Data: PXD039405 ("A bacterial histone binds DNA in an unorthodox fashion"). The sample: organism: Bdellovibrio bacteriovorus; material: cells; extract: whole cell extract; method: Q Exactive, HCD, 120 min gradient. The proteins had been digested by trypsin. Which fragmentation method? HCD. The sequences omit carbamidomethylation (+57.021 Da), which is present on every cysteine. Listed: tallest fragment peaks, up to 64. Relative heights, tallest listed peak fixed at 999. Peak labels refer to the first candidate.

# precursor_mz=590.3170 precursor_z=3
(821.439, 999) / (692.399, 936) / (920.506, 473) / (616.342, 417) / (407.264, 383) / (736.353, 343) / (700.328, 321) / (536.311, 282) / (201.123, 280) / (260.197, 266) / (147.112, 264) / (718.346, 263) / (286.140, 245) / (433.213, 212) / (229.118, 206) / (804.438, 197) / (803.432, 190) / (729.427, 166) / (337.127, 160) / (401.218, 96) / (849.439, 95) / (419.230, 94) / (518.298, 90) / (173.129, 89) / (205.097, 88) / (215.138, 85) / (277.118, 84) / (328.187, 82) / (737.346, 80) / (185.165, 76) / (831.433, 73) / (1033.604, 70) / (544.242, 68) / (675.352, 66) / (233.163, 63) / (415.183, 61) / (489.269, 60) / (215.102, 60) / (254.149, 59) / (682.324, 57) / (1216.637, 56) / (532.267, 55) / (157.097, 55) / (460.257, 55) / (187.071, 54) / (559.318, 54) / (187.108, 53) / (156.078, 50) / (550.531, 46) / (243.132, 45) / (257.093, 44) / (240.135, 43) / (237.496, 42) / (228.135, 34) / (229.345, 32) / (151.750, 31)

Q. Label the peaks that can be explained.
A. y1+ = 147.11, internal GV = 157.10, internal EG = 187.07, internal VE-CO = 201.12, b2+ = 205.10, internal LT = 215.14, internal VE = 229.12, internal EI = 243.13, y2+ = 260.20, internal EF = 277.12, internal VEG = 286.14, b4-H2O+ = 401.22, y3+ = 407.26, internal EGVE = 415.18, b4+ = 419.23, internal VEFL = 489.27, y4-H2O+ = 518.30, y4+ = 536.31, y6+ = 692.40, b7-H2O+ = 718.35, b7+ = 736.35, y7-H2O+ = 803.43, y7-H2O+ M+1 = 804.44, y7+ = 821.44, b8-H2O+ = 831.43, b8+ = 849.44, y8+ = 920.51, y9+ = 1033.60

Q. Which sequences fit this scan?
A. FGLTSTEIVEGVEFLK
Confidence: 0.99

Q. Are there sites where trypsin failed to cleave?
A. No.

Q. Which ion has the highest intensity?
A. The peak at m/z 821.439 is the ion y7+, which here means the last 7 residues (EGVEFLK), charge 1+.

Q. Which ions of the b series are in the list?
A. b2, b4, b7 and b8.